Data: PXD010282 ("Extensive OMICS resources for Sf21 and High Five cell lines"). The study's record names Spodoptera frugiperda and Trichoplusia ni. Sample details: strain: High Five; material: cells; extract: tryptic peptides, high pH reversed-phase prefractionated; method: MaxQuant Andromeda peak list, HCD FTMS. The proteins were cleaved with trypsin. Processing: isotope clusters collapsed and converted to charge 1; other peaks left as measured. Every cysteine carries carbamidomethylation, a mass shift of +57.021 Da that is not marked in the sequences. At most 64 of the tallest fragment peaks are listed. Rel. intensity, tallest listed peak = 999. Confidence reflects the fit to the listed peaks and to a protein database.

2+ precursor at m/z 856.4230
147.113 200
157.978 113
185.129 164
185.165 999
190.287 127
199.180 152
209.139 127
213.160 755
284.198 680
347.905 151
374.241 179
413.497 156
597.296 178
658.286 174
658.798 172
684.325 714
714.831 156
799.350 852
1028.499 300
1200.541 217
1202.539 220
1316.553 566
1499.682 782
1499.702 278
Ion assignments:
ion	m/z
y1 +K	147.113
y5	597.296
y6 +S	684.325
y7 +N[Deamidated]	799.350
y9 +TK	1028.499
y11 +GD	1200.541
y12++ +D	658.286
y13++ +L	714.831
y14 +A	1499.682
b2 +VI	213.160
b3 +A	284.198
a2	185.165
internal IA	185.129
Peptide candidates:
  VIALDGDTKN[Deamidated]STFSDK	confident, 98%
Modified residues: deamidation on N10
Calculated monoisotopic mass: 1710.8312 Da
Explained intensity: 73%
Bonds covered: 9 of 15
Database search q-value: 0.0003
Precursor neutral mass: 1710.831 Da